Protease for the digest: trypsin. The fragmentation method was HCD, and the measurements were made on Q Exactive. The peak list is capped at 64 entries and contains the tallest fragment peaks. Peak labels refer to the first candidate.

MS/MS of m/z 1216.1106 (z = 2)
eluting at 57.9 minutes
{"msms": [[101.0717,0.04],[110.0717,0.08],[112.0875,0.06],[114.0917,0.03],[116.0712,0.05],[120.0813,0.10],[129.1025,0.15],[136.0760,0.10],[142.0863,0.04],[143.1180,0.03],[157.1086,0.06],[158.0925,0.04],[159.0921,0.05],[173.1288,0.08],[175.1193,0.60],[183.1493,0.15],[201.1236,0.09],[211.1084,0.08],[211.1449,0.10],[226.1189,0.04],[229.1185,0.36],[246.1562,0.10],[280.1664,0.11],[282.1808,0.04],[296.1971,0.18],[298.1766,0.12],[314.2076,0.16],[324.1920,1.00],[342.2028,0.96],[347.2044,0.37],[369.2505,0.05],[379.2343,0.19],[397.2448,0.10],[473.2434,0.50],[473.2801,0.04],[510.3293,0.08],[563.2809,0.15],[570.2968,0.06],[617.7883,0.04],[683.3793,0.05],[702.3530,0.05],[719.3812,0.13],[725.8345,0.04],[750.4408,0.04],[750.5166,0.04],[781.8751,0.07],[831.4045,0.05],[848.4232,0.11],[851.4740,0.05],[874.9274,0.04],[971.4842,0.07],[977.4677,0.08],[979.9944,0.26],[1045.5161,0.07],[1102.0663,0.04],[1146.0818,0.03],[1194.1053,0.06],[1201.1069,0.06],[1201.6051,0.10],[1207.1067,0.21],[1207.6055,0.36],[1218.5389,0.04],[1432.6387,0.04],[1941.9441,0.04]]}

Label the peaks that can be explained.
175.1193: y1+ +R | 246.1562: y2+ +A | 347.2044: y3+ +T | 563.2809: y5+ +SE | 719.3812: y6+ +R | 848.4232: y7+ +E | 977.4677: y8+ +E | 617.7883: y11++ +GAE | 781.8751: y14++ +LSQ | 831.4045: y15++ +V | 874.9274: y16++ +S | 979.9944: y18++ +PI | 1045.5161: y19++ +M | 1102.0663: y20++ +L | 142.0863: b1+ +[Acetyl]-V | 229.1185: b2+ +S | 342.2028: b3+ +L | 473.2434: b4+ +M | 570.2968: b5+ +P | 683.3793: b6+ +I | 157.1086: y1-H2O+ | 158.0925: y1-NH3+ | 702.3530: y6-NH3+ | 1432.6387: y13-NH3+ | 1941.9441: y18-NH3+ | 971.4842: y18-NH3++ | 211.1084: b2-H2O+ | 324.1920: b3-H2O+ | 851.4740: b8-H2O+ | 114.0917: a1+ | 201.1236: a2+ | 314.2076: a3+ | 1207.1067: p-H2O++ | 1207.6055: p-NH3++ | 183.1493: internal PI-CO | 211.1449: internal PI | 280.1664: internal PIS-H2O | 298.1766: internal PIS | 397.2448: internal PISV | 510.3293: internal PISVL | 101.0717: imm. Q | 112.0875: imm. R-NH3

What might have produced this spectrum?
[Acetyl]-VSLMPISVLSQGAEEERSETAR
Probability: 99%
Next best: n/a